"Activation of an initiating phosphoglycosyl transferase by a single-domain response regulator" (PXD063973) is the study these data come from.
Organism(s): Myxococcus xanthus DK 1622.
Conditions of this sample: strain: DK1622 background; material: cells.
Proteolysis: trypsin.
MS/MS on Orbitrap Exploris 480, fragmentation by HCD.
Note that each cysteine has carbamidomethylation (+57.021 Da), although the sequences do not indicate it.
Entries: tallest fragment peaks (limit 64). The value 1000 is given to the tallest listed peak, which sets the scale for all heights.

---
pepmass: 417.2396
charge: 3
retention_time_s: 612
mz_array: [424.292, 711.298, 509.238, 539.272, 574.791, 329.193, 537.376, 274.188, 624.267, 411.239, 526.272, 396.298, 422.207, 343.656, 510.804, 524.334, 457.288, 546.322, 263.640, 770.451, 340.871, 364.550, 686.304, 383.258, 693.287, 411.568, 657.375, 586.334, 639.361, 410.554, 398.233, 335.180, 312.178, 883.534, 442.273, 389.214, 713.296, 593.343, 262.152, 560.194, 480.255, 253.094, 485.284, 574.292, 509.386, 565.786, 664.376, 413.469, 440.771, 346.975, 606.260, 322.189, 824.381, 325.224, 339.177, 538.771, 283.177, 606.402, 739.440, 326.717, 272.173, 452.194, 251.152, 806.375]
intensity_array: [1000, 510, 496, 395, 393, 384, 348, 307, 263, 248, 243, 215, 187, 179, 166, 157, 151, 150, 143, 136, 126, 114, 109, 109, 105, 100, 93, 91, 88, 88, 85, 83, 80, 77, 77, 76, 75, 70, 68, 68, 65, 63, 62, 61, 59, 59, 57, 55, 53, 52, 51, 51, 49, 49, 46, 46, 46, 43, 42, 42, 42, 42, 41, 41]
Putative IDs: {"GTAHILAEKGPR": 0.99}
Share of listed intensity explained: 27%
Bond coverage: 10 of 11
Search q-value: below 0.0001
Protein match: Pyruvate carboxylase (pyc, Q1D5L2)
Location: 516-527
Organism: Myxococcus xanthus
Interpreted peaks:
272.173 y2
283.177 int. KGP
322.189 int. AHI
329.193 y3
340.871 y9³⁺
364.550 y10³⁺
398.233 y11³⁺
411.239 parent-H2O³⁺
411.568 parent-NH3³⁺
442.273 y8²⁺
457.288 y4
480.255 b5
510.804 y9²⁺
546.322 y10²⁺
586.334 y5
593.343 b6
639.361 y6-H2O
657.375 y6
664.376 b7
770.451 y7
883.534 y8